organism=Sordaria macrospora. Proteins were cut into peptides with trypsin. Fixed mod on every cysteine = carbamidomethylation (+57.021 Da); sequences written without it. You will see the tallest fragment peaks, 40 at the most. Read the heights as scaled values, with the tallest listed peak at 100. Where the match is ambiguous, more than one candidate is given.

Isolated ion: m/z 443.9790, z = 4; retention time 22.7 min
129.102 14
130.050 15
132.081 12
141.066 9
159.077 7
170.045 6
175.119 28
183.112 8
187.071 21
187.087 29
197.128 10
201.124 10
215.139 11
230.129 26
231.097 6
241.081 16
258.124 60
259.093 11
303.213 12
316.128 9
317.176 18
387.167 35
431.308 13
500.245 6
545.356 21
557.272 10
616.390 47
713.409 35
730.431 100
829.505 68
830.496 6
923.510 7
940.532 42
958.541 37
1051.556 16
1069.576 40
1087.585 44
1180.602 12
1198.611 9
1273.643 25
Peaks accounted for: 159.077: int(GE-CO); 175.119: y1; 187.071: int(GE); 230.129: a2; 231.097: int(EE-CO); 241.081: int(EE-H2O); 258.124: b2; 259.093: int(EE); 303.213: y2; 316.128: int(WE); 387.167: b3; 431.308: y3; 500.245: b4; 545.356: y4; 557.272: b5; 616.390: y5; 713.409: y6-NH3; 730.431: y6; 829.505: y7; 940.532: y8-H2O; 958.541: y8; 1069.576: y9-H2O; 1087.585: y9; 1198.611: y10-H2O; 1273.643: y11
Candidate: AWELGEEEVNANKKR
Conf.: confident
Chemical formula: C76H121N23O26
Calculated monoisotopic mass: 1771.8853 Da
Precursor mass error: +0.9 ppm
Share of listed intensity explained: 80%
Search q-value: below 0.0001
Protein: Uncharacterized protein (SMACR_03494, A0A8S8ZFB4)
Position in protein: 81-95
Observed mass: 1771.887 Da
Order not fixed by the main ion series: A1-W2